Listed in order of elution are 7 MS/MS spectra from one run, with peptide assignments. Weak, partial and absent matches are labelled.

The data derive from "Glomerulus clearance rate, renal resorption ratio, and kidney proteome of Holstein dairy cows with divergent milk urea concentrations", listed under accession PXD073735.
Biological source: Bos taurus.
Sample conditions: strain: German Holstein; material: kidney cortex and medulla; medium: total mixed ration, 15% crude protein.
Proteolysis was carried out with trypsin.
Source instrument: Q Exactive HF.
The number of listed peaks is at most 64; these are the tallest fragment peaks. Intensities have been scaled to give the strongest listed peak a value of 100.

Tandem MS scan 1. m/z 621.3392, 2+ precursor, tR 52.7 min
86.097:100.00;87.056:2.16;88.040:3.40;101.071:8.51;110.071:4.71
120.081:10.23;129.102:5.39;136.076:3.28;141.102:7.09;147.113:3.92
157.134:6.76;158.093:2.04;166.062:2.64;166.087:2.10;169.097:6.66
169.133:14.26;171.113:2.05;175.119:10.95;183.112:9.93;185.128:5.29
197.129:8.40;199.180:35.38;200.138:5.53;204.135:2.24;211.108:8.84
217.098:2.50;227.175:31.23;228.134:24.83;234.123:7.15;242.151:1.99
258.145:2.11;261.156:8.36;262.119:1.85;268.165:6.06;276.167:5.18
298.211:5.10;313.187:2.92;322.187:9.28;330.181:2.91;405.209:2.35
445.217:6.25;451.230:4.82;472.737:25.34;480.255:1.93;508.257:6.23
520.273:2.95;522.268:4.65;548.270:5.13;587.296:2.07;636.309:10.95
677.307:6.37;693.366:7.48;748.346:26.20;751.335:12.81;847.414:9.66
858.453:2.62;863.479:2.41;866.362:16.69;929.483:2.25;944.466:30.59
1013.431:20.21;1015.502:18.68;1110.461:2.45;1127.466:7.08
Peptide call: LIAPVAEE[Methyl]ETR
Confidence in the match: leaning, 80%
Other possibilities: LIAPVAEEE[Methyl]TR [doubtful, 5%]; another sequence or form [doubtful, 15%]
Too few site-determining ions to place the modification firmly.
Taxon: Bos taurus
Peaks accounted for, taking the likeliest candidate:
86.097:100.00 [immonium L/I];87.056:2.16 [unknown];88.040:3.40 [unknown];101.071:8.51 [unknown];110.071:4.71 [unknown]
120.081:10.23 [unknown];129.102:5.39 [unknown];136.076:3.28 [unknown];141.102:7.09 [int(AP-28)];147.113:3.92 [unknown]
157.134:6.76 [int(IA-28)];158.093:2.04 [y1-17];166.062:2.64 [unknown];166.087:2.10 [unknown];169.097:6.66 [int(AP)]
169.133:14.26 [int(PV-28)];171.113:2.05 [int(VA)];175.119:10.95 [y1];183.112:9.93 [unknown];185.128:5.29 [int(IA)]
197.129:8.40 [int(PV)];199.180:35.38 [a2];200.138:5.53 [unknown];204.135:2.24 [unknown];211.108:8.84 [unknown]
217.098:2.50 [unknown];227.175:31.23 [b2];228.134:24.83 [unknown];234.123:7.15 [unknown];242.151:1.99 [unknown]
258.145:2.11 [unknown];261.156:8.36 [unknown];262.119:1.85 [unknown];268.165:6.06 [int(APV)];276.167:5.18 [y2]
298.211:5.10 [b3];313.187:2.92 [unknown];322.187:9.28 [unknown];330.181:2.91 [unknown];405.209:2.35 [y3]
445.217:6.25 [unknown];451.230:4.82 [unknown];472.737:25.34 [y8^2+];480.255:1.93 [unknown];508.257:6.23 [y9^2+]
520.273:2.95 [unknown];522.268:4.65 [unknown];548.270:5.13 [y4];587.296:2.07 [unknown];636.309:10.95 [unknown]
677.307:6.37 [y5];693.366:7.48 [unknown];748.346:26.20 [y6];751.335:12.81 [unknown];847.414:9.66 [y7]
858.453:2.62 [unknown];863.479:2.41 [unknown];866.362:16.69 [unknown];929.483:2.25 [unknown];944.466:30.59 [y8]
1013.431:20.21 [unknown];1015.502:18.68 [y9];1110.461:2.45 [unknown];1127.466:7.08 [unknown]

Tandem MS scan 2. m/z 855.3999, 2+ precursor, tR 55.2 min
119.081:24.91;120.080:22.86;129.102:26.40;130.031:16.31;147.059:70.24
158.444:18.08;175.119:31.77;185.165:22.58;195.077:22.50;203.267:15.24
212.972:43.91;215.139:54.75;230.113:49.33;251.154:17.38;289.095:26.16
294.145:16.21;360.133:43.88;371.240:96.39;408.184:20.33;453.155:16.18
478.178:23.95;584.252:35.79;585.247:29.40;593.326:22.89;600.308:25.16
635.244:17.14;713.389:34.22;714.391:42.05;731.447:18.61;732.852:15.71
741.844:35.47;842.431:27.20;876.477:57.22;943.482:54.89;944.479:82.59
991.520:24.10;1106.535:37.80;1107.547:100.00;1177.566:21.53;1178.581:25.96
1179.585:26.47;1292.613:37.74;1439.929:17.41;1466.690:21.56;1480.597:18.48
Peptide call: EIC[Propionamide]N[Deamidated]AYTELNDPVR via the M+1 peak
Confidence in the match: fairly confident, 85%
Other possibilities: another sequence or form [doubtful, 15%]
Calculated monoisotopic mass: 1707.7774 Da | Explained intensity: 43%
Peaks accounted for:
119.081:24.91 [unknown];120.080:22.86 [unknown];129.102:26.40 [unknown];130.031:16.31 [unknown];147.059:70.24 [unknown]
158.444:18.08 [unknown];175.119:31.77 [y1];185.165:22.58 [unknown];195.077:22.50 [unknown];203.267:15.24 [unknown]
212.972:43.91 [unknown];215.139:54.75 [a2];230.113:49.33 [unknown];251.154:17.38 [unknown];289.095:26.16 [unknown]
294.145:16.21 [unknown];360.133:43.88 [unknown];371.240:96.39 [y3];408.184:20.33 [unknown];453.155:16.18 [unknown]
478.178:23.95 [unknown];584.252:35.79 [unknown];585.247:29.40 [unknown];593.326:22.89 [unknown];600.308:25.16 [y5]
635.244:17.14 [unknown];713.389:34.22 [y6];714.391:42.05 [y6 13C];731.447:18.61 [unknown];732.852:15.71 [unknown]
741.844:35.47 [unknown];842.431:27.20 [y7];876.477:57.22 [unknown];943.482:54.89 [y8];944.479:82.59 [y8 13C]
991.520:24.10 [unknown];1106.535:37.80 [y9];1107.547:100.00 [y9 13C];1177.566:21.53 [y10];1178.581:25.96 [unknown]
1179.585:26.47 [unknown];1292.613:37.74 [y11];1439.929:17.41 [unknown];1466.690:21.56 [unknown];1480.597:18.48 [unknown]

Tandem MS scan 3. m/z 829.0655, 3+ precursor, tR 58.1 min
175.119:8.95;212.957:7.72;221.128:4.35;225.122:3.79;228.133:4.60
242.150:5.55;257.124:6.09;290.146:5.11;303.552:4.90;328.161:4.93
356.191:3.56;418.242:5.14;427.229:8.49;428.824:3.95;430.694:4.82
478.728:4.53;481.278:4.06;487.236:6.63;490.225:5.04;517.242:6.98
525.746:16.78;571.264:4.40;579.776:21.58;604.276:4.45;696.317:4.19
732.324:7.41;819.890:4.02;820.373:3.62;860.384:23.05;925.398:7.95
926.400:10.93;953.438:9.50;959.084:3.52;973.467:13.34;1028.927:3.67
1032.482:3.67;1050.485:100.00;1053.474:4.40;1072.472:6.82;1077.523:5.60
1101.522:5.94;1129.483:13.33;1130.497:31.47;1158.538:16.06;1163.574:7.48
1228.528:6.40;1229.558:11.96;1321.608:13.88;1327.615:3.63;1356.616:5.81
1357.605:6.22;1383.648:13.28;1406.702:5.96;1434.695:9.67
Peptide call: RADSSSQQLQGYIPSNYVAEDR via the M+1 peak
Confidence in the match: confident, 99%
Other possibilities: nothing close
Calculated monoisotopic mass: 2483.1677 Da | Explained intensity: 65% | Taxon: Bos taurus
Peaks accounted for:
175.119:8.95 [y1];212.957:7.72 [unknown];221.128:4.35 [unknown];225.122:3.79 [unknown];228.133:4.60 [unknown]
242.150:5.55 [int(QL)];257.124:6.09 [int(QQ)];290.146:5.11 [y2];303.552:4.90 [unknown];328.161:4.93 [unknown]
356.191:3.56 [unknown];418.242:5.14 [unknown];427.229:8.49 [int(QLQG)];428.824:3.95 [unknown];430.694:4.82 [b8^2+]
478.728:4.53 [b9-17^2+];481.278:4.06 [unknown];487.236:6.63 [b9^2+];490.225:5.04 [y4];517.242:6.98 [b5]
525.746:16.78 [y9^2+];571.264:4.40 [b11-17^2+];579.776:21.58 [b11^2+];604.276:4.45 [b6];696.317:4.19 [unknown]
732.324:7.41 [b7];819.890:4.02 [unknown];820.373:3.62 [unknown];860.384:23.05 [b8];925.398:7.95 [unknown]
926.400:10.93 [unknown];953.438:9.50 [y8];959.084:3.52 [unknown];973.467:13.34 [b9];1028.927:3.67 [unknown]
1032.482:3.67 [y9-18];1050.485:100.00 [y9];1053.474:4.40 [unknown];1072.472:6.82 [unknown];1077.523:5.60 [unknown]
1101.522:5.94 [b10];1129.483:13.33 [unknown];1130.497:31.47 [unknown];1158.538:16.06 [b11];1163.574:7.48 [y10]
1228.528:6.40 [unknown];1229.558:11.96 [unknown];1321.608:13.88 [b12];1327.615:3.63 [unknown];1356.616:5.81 [unknown]
1357.605:6.22 [unknown];1383.648:13.28 [y12];1406.702:5.96 [a13];1434.695:9.67 [b13]

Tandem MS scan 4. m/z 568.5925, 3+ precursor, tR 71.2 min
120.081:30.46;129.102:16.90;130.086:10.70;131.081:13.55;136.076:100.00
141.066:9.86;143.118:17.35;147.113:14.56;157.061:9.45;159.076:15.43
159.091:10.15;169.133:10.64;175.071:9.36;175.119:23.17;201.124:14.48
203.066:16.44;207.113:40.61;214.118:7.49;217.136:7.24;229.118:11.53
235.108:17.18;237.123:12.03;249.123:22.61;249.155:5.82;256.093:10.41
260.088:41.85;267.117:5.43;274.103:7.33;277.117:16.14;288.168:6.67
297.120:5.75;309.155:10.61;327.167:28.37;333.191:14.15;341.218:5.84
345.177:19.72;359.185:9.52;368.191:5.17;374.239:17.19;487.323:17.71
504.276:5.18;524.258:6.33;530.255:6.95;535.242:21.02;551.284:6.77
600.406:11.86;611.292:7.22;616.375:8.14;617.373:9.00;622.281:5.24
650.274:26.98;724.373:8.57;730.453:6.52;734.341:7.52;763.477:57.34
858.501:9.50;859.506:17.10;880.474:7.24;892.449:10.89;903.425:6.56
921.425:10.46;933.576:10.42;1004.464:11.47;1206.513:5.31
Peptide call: GTDIMYTGTLDC[Propionamide]WR via the M+1 peak
Confidence in the match: fairly confident, 90%
Other possibilities: nothing close
Calculated monoisotopic mass: 1701.7491 Da | Explained intensity: 27% | Taxon: Bos taurus
Peaks accounted for:
120.081:30.46 [unknown];129.102:16.90 [unknown];130.086:10.70 [unknown];131.081:13.55 [a2];136.076:100.00 [immonium Y]
141.066:9.86 [b2-18];143.118:17.35 [unknown];147.113:14.56 [unknown];157.061:9.45 [unknown];159.076:15.43 [b2]
159.091:10.15 [immonium W];169.133:10.64 [unknown];175.071:9.36 [unknown];175.119:23.17 [y1];201.124:14.48 [unknown]
203.066:16.44 [unknown];207.113:40.61 [unknown];214.118:7.49 [unknown];217.136:7.24 [unknown];229.118:11.53 [unknown]
235.108:17.18 [unknown];237.123:12.03 [unknown];249.123:22.61 [unknown];249.155:5.82 [unknown];256.093:10.41 [b3-18]
260.088:41.85 [unknown];267.117:5.43 [unknown];274.103:7.33 [b3];277.117:16.14 [unknown];288.168:6.67 [unknown]
297.120:5.75 [unknown];309.155:10.61 [unknown];327.167:28.37 [unknown];333.191:14.15 [unknown];341.218:5.84 [unknown]
345.177:19.72 [unknown];359.185:9.52 [unknown];368.191:5.17 [unknown];374.239:17.19 [unknown];487.323:17.71 [unknown]
504.276:5.18 [unknown];524.258:6.33 [unknown];530.255:6.95 [unknown];535.242:21.02 [y3];551.284:6.77 [unknown]
600.406:11.86 [unknown];611.292:7.22 [unknown];616.375:8.14 [unknown];617.373:9.00 [unknown];622.281:5.24 [unknown]
650.274:26.98 [y4];724.373:8.57 [unknown];730.453:6.52 [unknown];734.341:7.52 [unknown];763.477:57.34 [unknown]
858.501:9.50 [unknown];859.506:17.10 [unknown];880.474:7.24 [unknown];892.449:10.89 [unknown];903.425:6.56 [unknown]
921.425:10.46 [y7];933.576:10.42 [unknown];1004.464:11.47 [y8-18];1206.513:5.31 [unknown]

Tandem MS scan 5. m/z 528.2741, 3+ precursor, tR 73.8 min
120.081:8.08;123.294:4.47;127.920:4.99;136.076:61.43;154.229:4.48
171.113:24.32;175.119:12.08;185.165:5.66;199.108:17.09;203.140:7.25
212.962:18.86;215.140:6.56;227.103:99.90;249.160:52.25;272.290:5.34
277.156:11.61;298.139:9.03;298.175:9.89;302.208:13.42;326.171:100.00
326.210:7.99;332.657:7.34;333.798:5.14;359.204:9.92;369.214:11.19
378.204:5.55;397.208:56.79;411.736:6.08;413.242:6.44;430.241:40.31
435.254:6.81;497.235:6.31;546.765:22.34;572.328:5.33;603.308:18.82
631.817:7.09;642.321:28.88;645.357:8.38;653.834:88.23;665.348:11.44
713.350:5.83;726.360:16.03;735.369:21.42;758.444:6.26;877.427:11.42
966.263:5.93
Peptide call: LYTLVLTDPDAPSR, carrying a sodium ion in place of a proton (+21.982 Da) at an undetermined site
Confidence in the match: fairly confident, 90%
Other possibilities: nothing close
Taxon: Bos taurus
Peaks accounted for:
120.081:8.08 [unknown];123.294:4.47 [unknown];127.920:4.99 [unknown];136.076:61.43 [immonium Y];154.229:4.48 [unknown]
171.113:24.32 [unknown];175.119:12.08 [y1];185.165:5.66 [unknown];199.108:17.09 [unknown];203.140:7.25 [unknown]
212.962:18.86 [unknown];215.140:6.56 [int(TL)];227.103:99.90 [unknown];249.160:52.25 [a2];272.290:5.34 [unknown]
277.156:11.61 [b2];298.139:9.03 [unknown];298.175:9.89 [unknown];302.208:13.42 [unknown];326.171:100.00 [unknown]
326.210:7.99 [unknown];332.657:7.34 [unknown];333.798:5.14 [unknown];359.204:9.92 [y3];369.214:11.19 [unknown]
378.204:5.55 [b3];397.208:56.79 [unknown];411.736:6.08 [unknown];413.242:6.44 [unknown];430.241:40.31 [y4]
435.254:6.81 [unknown];497.235:6.31 [y9^2+];546.765:22.34 [y10^2+];572.328:5.33 [unknown];603.308:18.82 [y11^2+]
631.817:7.09 [unknown];642.321:28.88 [y6];645.357:8.38 [unknown];653.834:88.23 [y12^2+];665.348:11.44 [unknown]
713.350:5.83 [unknown];726.360:16.03 [y13-18^2+];735.369:21.42 [y13^2+];758.444:6.26 [unknown];877.427:11.42 [unknown]
966.263:5.93 [unknown]

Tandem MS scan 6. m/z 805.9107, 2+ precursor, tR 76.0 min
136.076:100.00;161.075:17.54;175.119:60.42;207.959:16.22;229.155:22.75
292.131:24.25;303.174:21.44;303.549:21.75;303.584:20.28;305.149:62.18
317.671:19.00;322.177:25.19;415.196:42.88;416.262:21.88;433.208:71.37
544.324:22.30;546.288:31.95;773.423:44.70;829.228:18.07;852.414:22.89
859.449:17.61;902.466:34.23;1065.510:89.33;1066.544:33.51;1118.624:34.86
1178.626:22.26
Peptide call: [Formyl]-IYQIYEGTAQIQR
Confidence in the match: fairly confident, 85%
Other possibilities: another sequence or form [doubtful, 15%]
Calculated monoisotopic mass: 1609.8100 Da | Explained intensity: 61% | Taxon: Bos taurus
Peaks accounted for:
136.076:100.00 [immonium Y];161.075:17.54 [unknown];175.119:60.42 [y1];207.959:16.22 [unknown];229.155:22.75 [unknown]
292.131:24.25 [int(YQ)];303.174:21.44 [y2];303.549:21.75 [unknown];303.584:20.28 [unknown];305.149:62.18 [b2]
317.671:19.00 [unknown];322.177:25.19 [unknown];415.196:42.88 [b3-18];416.262:21.88 [y3];433.208:71.37 [b3]
544.324:22.30 [y4];546.288:31.95 [b4];773.423:44.70 [y7];829.228:18.07 [unknown];852.414:22.89 [unknown]
859.449:17.61 [unknown];902.466:34.23 [y8];1065.510:89.33 [unknown];1066.544:33.51 [unknown];1118.624:34.86 [unknown]
1178.626:22.26 [y10]

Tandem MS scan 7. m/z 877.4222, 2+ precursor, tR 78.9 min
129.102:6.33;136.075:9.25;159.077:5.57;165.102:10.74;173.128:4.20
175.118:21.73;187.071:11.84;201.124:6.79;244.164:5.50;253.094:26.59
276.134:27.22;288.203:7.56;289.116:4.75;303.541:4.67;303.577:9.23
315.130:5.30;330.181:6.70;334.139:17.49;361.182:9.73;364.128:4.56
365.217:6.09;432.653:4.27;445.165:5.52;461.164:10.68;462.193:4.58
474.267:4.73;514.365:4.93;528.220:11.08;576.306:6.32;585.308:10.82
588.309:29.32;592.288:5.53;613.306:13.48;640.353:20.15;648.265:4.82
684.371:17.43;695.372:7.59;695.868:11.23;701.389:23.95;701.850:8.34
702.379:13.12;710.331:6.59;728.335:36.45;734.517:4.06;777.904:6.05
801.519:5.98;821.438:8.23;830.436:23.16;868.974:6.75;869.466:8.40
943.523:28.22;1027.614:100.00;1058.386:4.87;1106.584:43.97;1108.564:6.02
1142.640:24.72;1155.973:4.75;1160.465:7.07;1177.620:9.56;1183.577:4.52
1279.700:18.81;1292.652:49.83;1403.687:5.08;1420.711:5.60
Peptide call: DAFQN[Deamidated]AYLELGGLGER
Confidence in the match: confident, 99%
Other possibilities: nothing close
Calculated monoisotopic mass: 1752.8319 Da | Explained intensity: 43%
Peaks accounted for:
129.102:6.33 [unknown];136.075:9.25 [immonium Y];159.077:5.57 [a2];165.102:10.74 [unknown];173.128:4.20 [unknown]
175.118:21.73 [y1];187.071:11.84 [b2];201.124:6.79 [unknown];244.164:5.50 [unknown];253.094:26.59 [unknown]
276.134:27.22 [int(FQ)];288.203:7.56 [unknown];289.116:4.75 [unknown];303.541:4.67 [unknown];303.577:9.23 [unknown]
315.130:5.30 [int(QN[Deamidated]A)];330.181:6.70 [unknown];334.139:17.49 [b3];361.182:9.73 [y3];364.128:4.56 [unknown]
365.217:6.09 [unknown];432.653:4.27 [unknown];445.165:5.52 [unknown];461.164:10.68 [unknown];462.193:4.58 [unknown]
474.267:4.73 [y4];514.365:4.93 [unknown];528.220:11.08 [unknown];576.306:6.32 [unknown];585.308:10.82 [unknown]
588.309:29.32 [y6];592.288:5.53 [unknown];613.306:13.48 [unknown];640.353:20.15 [unknown];648.265:4.82 [b6]
684.371:17.43 [y7-17];695.372:7.59 [unknown];695.868:11.23 [unknown];701.389:23.95 [y7];701.850:8.34 [y13-18^2+]
702.379:13.12 [unknown];710.331:6.59 [unknown];728.335:36.45 [unknown];734.517:4.06 [unknown];777.904:6.05 [unknown]
801.519:5.98 [unknown];821.438:8.23 [unknown];830.436:23.16 [y8];868.974:6.75 [unknown];869.466:8.40 [unknown]
943.523:28.22 [y9];1027.614:100.00 [unknown];1058.386:4.87 [unknown];1106.584:43.97 [y10];1108.564:6.02 [unknown]
1142.640:24.72 [unknown];1155.973:4.75 [unknown];1160.465:7.07 [unknown];1177.620:9.56 [y11];1183.577:4.52 [unknown]
1279.700:18.81 [unknown];1292.652:49.83 [y12];1403.687:5.08 [y13-17];1420.711:5.60 [y13]